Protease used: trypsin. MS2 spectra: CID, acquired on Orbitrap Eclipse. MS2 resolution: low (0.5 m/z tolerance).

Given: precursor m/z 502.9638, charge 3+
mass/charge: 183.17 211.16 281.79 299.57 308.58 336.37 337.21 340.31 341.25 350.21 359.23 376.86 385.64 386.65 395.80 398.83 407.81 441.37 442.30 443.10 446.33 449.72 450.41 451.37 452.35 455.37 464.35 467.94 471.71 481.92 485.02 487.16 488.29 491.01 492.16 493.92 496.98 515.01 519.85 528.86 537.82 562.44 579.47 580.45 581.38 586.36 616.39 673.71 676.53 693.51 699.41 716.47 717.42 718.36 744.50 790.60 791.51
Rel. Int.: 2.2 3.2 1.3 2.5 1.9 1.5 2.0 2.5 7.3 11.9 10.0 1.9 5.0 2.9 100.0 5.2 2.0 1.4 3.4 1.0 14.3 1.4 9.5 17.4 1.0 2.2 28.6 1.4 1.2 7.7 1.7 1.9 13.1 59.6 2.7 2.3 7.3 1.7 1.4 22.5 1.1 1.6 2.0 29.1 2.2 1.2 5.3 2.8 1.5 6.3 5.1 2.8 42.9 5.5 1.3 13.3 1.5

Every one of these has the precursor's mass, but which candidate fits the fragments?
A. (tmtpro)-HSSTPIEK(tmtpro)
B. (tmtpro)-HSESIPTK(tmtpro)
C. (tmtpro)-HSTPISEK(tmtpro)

A
Matching b and y ions: 14 for A, 3 for B and 5 for C.

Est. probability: 0.99
Fragment assignments: b4-H2O²⁺ 350.21, b4²⁺ 359.23, y4²⁺ 395.80, b5-H2O²⁺ 398.83, b5²⁺ 407.81, b1 442.30, y5²⁺ 446.33, y1 451.37, y1 13C 452.35, b6-H2O²⁺ 455.37, b6²⁺ 464.35, b7²⁺ 528.86, y2 580.45, y2 13C 581.38, b3 616.39, y3 693.51, b4-H2O 699.41, b4 717.42, b4 13C 718.36, y4 790.60, y4 13C 791.51